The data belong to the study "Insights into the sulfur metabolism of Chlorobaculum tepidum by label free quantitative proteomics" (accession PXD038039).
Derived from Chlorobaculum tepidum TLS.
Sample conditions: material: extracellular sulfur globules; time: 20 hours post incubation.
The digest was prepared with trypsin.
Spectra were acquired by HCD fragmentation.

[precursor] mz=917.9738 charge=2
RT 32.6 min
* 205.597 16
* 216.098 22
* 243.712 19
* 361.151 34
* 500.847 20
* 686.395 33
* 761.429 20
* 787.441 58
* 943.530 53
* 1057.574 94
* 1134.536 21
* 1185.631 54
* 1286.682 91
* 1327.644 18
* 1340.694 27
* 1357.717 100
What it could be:
1. YSQVATQNGVTGAQAALR - 90%
Mods: none
Formula: C77H127N25O27
Precursor mass error: -0.2 ppm
Bonds covered: 7 of 17
Source protein: Zinc metallopeptidase (CT0786, Q8KEA3)
Location: 33-50
Organism: Chlorobaculum tepidum
Observed mass: 1833.933 Da
Residues the ladder does not order: Y1-V4, G9-V10, G12-R18
Annotated peaks: 216.098 = SQ internal | 361.151 = b3-H2O | 686.395 = y7 | 787.441 = y8 | 943.530 = y10 | 1057.574 = y11 | 1185.631 = y12 | 1286.682 = y13 | 1340.694 = y14-NH3 | 1357.717 = y14